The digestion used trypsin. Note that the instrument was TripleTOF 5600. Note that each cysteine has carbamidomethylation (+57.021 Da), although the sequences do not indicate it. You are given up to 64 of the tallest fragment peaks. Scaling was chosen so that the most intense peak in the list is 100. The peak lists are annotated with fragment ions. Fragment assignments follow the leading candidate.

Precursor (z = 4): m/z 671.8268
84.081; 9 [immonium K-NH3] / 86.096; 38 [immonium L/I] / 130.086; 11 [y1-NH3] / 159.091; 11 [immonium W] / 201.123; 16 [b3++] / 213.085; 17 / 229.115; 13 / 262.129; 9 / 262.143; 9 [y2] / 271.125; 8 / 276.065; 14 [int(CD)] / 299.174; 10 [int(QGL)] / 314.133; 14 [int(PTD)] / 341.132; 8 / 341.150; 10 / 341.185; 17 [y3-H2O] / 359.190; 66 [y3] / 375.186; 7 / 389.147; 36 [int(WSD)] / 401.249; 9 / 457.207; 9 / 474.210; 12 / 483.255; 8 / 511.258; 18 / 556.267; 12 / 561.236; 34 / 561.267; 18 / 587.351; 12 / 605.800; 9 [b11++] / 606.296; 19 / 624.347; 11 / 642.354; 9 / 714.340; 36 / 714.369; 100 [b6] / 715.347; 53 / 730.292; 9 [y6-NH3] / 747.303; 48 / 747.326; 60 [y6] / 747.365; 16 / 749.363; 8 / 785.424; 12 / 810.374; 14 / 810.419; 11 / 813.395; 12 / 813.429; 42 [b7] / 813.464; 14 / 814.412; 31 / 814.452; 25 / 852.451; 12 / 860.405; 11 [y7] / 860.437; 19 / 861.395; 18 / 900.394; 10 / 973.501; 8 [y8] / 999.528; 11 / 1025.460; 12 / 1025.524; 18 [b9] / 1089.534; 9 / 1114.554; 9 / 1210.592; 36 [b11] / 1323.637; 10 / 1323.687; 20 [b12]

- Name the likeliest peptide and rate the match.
  IMRPTDVPDQGLLCDLLWSDPDK (secure, 99%)

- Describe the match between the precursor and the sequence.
  Against the calculated m/z of 671.8319, the error is -7.6 ppm.

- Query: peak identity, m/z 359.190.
  The signal at m/z 359.190 is annotated y3: the last 3 residues (PDK), charge 1+.

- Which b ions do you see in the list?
  b3, b6, b7, b9, b11 and b12.